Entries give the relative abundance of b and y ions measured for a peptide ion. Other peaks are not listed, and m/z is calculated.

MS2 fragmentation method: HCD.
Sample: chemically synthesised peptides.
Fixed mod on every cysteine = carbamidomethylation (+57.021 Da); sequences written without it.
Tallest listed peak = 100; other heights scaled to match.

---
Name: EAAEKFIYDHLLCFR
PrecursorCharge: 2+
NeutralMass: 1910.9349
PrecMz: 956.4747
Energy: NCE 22
peaks:
  175.119: 8  # y(1)+
  201.087: 8  # b(2)+
  322.187: 12  # y(2)+
  401.167: 20  # b(4)+
  482.218: 16  # y(3)+
  529.262: 20  # b(5)+
  595.302: 24  # y(4)+
  676.330: 36  # b(6)+
  708.386: 12  # y(5)+
  756.395: 44  # y(11)++
  789.414: 48  # b(7)+
  820.916: 20  # y(12)++
  845.445: 100  # y(6)+
  856.435: 24  # y(13)++
  891.953: 24  # y(14)++
  952.477: 20  # b(8)+
  960.472: 28  # y(7)+
  1067.504: 60  # b(9)+
  1123.535: 60  # y(8)+
  1204.563: 16  # b(10)+
  1236.619: 44  # y(9)+
  1317.647: 16  # b(11)+
  1383.688: 60  # y(10)+
  1430.731: 12  # b(12)+

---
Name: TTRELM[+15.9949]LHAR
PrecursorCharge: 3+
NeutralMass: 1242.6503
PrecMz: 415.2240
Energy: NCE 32
peaks:
  175.119: 30  # y(1)+
  192.111: 43  # y(3)++
  203.103: 3  # b(2)+
  244.627: 3  # b(4)++
  246.156: 55  # y(2)+
  248.653: 11  # y(4)++
  301.169: 5  # b(5)++
  359.204: 8  # b(3)+
  374.687: 2  # b(6)++
  378.713: 2  # y(6)++
  383.215: 100  # y(3)+
  443.234: 1  # y(7)++
  488.246: 25  # b(4)+
  496.299: 52  # y(4)+
  521.285: 5  # y(8)++
  571.809: 10  # y(9)++
  601.330: 41  # b(5)+
  643.334: 4  # y(5)+
  748.366: 13  # b(6)+
  861.450: 4  # b(7)+
  885.461: 1  # y(7)+

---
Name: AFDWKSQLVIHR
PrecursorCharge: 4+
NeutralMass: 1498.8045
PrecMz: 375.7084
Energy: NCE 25
peaks:
  175.119: 19  # y(1)+
  213.135: 9  # y(3)++
  219.113: 17  # b(2)+
  262.669: 7  # y(4)++
  312.178: 32  # y(2)+
  319.211: 4  # y(5)++
  334.140: 4  # b(3)+
  389.565: 16  # y(9)+++
  425.262: 100  # y(3)+
  426.756: 10  # y(7)++
  427.907: 20  # y(10)+++
  476.930: 9  # y(11)+++
  490.804: 34  # y(8)++
  524.330: 39  # y(4)+
  583.843: 20  # y(9)++
  637.414: 12  # y(5)+
  641.357: 14  # y(10)++
  765.473: 4  # y(6)+
  852.505: 15  # y(7)+
  976.489: 2  # b(8)+

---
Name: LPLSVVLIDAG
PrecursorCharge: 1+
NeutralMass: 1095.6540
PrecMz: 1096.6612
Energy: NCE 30
peaks:
  211.144: 24  # b(2)+
  324.228: 14  # b(3)+
  411.260: 16  # b(4)+
  510.329: 38  # b(5)+
  609.397: 100  # b(6)+
  722.481: 37  # b(7)+
  835.565: 9  # b(8)+
  950.592: 11  # b(9)+
  1021.629: 6  # b(10)+

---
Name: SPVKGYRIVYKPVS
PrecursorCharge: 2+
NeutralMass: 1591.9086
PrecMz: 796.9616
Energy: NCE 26
peaks:
  185.092: 4  # b(2)+
  205.118: 2  # y(2)+
  284.160: 10  # b(3)+
  302.171: 89  # y(3)+
  412.255: 8  # b(4)+
  430.266: 15  # y(4)+
  469.277: 3  # b(5)+
  582.332: 6  # b(10)++
  593.329: 8  # y(5)+
  646.380: 65  # b(11)++
  655.385: 8  # y(11)++
  694.906: 25  # b(12)++
  704.919: 4  # y(12)++
  744.440: 100  # b(13)++
  753.446: 5  # y(13)++
  788.441: 26  # b(7)+
  901.525: 2  # b(8)+
  1000.594: 12  # b(9)+
  1163.657: 14  # b(10)+
  1181.668: 14  # y(10)+
  1291.752: 81  # b(11)+
  1309.763: 5  # y(11)+

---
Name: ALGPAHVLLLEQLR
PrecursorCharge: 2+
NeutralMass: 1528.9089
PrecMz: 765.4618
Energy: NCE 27
peaks:
  175.119: 8  # y(1)+
  185.128: 3  # b(2)+
  242.150: 4  # b(3)+
  288.203: 1  # y(2)+
  410.240: 4  # b(5)+
  416.262: 9  # y(3)+
  545.304: 10  # y(4)+
  547.299: 21  # b(6)+
  560.846: 22  # y(9)++
  596.364: 1  # y(10)++
  644.890: 34  # y(11)++
  646.367: 29  # b(7)+
  658.388: 15  # y(5)+
  673.401: 100  # y(12)++
  678.406: 1  # b(13)++
  729.943: 16  # y(13)++
  759.451: 11  # b(8)+
  771.472: 23  # y(6)+
  872.535: 9  # b(9)+
  884.556: 67  # y(7)+
  983.625: 46  # y(8)+
  985.619: 7  # b(10)+
  1114.662: 6  # b(11)+
  1120.684: 28  # y(9)+
  1191.721: 9  # y(10)+
  1242.720: 2  # b(12)+
  1288.774: 5  # y(11)+
  1345.795: 8  # y(12)+
  1355.805: 3  # b(13)+

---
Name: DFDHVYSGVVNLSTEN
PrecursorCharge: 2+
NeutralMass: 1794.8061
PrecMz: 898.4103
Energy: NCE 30
peaks:
  133.061: 10  # y(1)+
  262.103: 20  # y(2)+
  263.103: 3  # b(2)+
  363.151: 18  # y(3)+
  450.183: 16  # y(4)+
  510.725: 13  # b(9)++
  515.188: 39  # b(4)+
  560.259: 17  # b(10)++
  563.267: 7  # y(5)+
  614.257: 70  # b(5)+
  617.280: 20  # b(11)++
  673.822: 30  # b(12)++
  677.310: 6  # y(6)+
  717.338: 4  # b(13)++
  776.378: 3  # y(7)+
  777.320: 34  # b(6)+
  864.352: 18  # b(7)+
  921.374: 34  # b(8)+
  1020.442: 100  # b(9)+
  1119.510: 56  # b(10)+
  1233.553: 48  # b(11)+
  1346.638: 26  # b(12)+
  1433.670: 6  # b(13)+

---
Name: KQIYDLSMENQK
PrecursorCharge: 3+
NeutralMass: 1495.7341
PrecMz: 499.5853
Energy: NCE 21
peaks:
  147.113: 3  # y(1)+
  257.161: 1  # b(2)+
  275.171: 2  # y(2)+
  324.671: 6  # b(5)++
  325.152: 20  # y(5)++
  368.668: 30  # y(6)++
  370.245: 10  # b(3)+
  381.213: 5  # b(6)++
  389.214: 11  # y(3)+
  424.729: 15  # b(7)++
  425.210: 7  # y(7)++
  518.257: 62  # y(4)+
  533.308: 4  # b(4)+
  648.335: 100  # b(5)+
  649.297: 84  # y(5)+
  736.329: 78  # y(6)+
  761.419: 57  # b(6)+
  848.451: 27  # b(7)+
  964.440: 2  # y(8)+
  979.492: 3  # b(8)+